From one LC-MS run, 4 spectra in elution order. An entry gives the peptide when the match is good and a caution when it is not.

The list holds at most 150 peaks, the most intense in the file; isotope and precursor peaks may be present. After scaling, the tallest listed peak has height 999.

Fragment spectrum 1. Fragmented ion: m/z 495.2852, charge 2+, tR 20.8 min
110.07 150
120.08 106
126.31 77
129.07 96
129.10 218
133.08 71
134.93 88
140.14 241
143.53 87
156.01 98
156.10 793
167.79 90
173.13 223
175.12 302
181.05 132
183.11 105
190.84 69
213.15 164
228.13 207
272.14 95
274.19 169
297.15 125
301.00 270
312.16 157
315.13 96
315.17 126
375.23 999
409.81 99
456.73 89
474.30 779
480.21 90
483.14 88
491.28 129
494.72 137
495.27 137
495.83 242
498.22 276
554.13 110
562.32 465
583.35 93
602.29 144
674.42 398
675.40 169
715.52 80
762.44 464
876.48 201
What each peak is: 491.28 [y4]; 562.32 [y5 +A]; 675.40 [y6 +L]; 762.44 [y7 +S]; 876.48 [y8 +N]; 228.13 [b2 +IN]; 315.17 [b3 +S]; 129.10 [y1-18]; 297.15 [b3-18]
Sequences that fit: {"INSLASK(+72.02)GK": 0.70, "LNSIHLHR": 0.15}
Different peptides fit this precursor.

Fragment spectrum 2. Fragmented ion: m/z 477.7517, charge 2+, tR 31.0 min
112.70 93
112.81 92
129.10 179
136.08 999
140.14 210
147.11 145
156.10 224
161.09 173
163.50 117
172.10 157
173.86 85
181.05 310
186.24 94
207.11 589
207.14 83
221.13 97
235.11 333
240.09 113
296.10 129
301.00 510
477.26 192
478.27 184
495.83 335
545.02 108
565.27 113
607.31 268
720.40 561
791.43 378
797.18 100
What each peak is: 147.11 [y1 +K]; 607.31 [y4 +EK(+72.02)M]; 720.40 [y5 +I]; 791.43 [y6 +A]; 235.11 [b2 +YA]; 129.10 [y1-18]; 207.11 [a2]; 136.08 [immonium Y]
Sequences that fit: {"YAIEK(+72.02)MK": 0.85}
Bonds covered: 4 of 6 | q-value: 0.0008 | Protein: Proline dehydrogenase (LOC113201921, A0A9C6UF27) | Order taken from the database: E4-M6

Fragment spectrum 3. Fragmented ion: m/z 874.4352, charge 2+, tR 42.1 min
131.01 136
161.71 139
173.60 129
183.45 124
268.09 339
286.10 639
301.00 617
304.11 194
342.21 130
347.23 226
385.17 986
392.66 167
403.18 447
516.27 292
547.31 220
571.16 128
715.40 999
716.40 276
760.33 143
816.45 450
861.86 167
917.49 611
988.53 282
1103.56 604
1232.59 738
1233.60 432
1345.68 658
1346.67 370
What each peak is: 347.23 [y2 +K(+72.02)K]; 547.31 [y4 +AE]; 715.40 [y6 +PA]; 816.45 [y7 +T]; 917.49 [y8 +T]; 988.53 [y9 +A]; 1103.56 [y10 +D]; 1232.59 [y11 +E]; 1345.68 [y12 +I]; 304.11 [b3 +DTS]; 403.18 [b4 +V]; 516.27 [b5 +I]; 760.33 [b7 +ED]; 286.10 [b3-18]; 385.17 [b4-18]; 716.40 [y6+i]; 1233.60 [y11+i]; 1346.67 [y12+i]
Sequences that fit: {"DTSVIEDATTPAAEK(+72.02)K": 0.85}
Bonds covered: 10 of 15 | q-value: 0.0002 | Protein: NADH dehydrogenase [ubiquinone] iron-sulfur protein 3, mitochondrial (LOC113208611, A0A6J1SL36) | Order taken from the database: D1-S3, P11-A12, A13-E14, K15-K16

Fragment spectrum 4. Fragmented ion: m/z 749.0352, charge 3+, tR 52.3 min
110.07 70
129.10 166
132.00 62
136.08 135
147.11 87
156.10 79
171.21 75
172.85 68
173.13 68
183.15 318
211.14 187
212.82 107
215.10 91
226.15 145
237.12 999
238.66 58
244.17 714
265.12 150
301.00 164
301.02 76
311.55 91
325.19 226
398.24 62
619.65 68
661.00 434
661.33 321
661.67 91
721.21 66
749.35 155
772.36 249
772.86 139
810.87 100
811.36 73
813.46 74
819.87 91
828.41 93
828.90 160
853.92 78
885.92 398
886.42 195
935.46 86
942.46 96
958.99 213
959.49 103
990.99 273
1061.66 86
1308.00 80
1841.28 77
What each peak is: 147.11 [y1 +K]; 244.17 [y2 +P]; 935.46 [y8]; 772.36 [y13^2]; 828.90 [y14^2 +L]; 885.92 [y15^2 +N]; 942.46 [y16^2 +L]; 990.99 [y17^2 +P]; 661.00 [y17^3]; 265.12 [b2 +TY]; 129.10 [y1-18]; 226.15 [y2-18]; 853.92 [y15-64^2]; 958.99 [y17-64^2]; 237.12 [a2]; 183.15 [internal PL-28]; 211.14 [internal PL]; 325.19 [internal PLN]; 398.24 [internal LNLG]; 110.07 [immonium H]; 136.08 [immonium Y]; 661.33 [y17^3+i]; 661.67 [y17^3+2i]; 772.86 [y13^2+i]; 886.42 [y15^2+i]; 959.49 [y17-64^2+i]
Sequences that fit: {"TYPLNLGNNWHVMM(+15.99)QSVPK": 0.55, "TYPLNLGNNWHVM(+15.99)MQSVPK": 0.35}
Localization is not certain.

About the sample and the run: The specimen is from Frankliniella sp. BIOUG14947-G11. Whole thrips ground in liquid nitrogen, urea lysis, TCA precipitation, trypsin digestion, anti-L-lactyllysine antibody immunoaffinity enrichment; nanoLC reversed-phase C18, 60 min gradient, Orbitrap data-dependent MS/MS (HCD). Sample conditions: material: whole insect; extract: anti-lactyllysine immunoaffinity enrichment. Proteins were cut into peptides with trypsin. The measurements used Q Exactive HF as the mass spectrometer and HCD for fragmentation.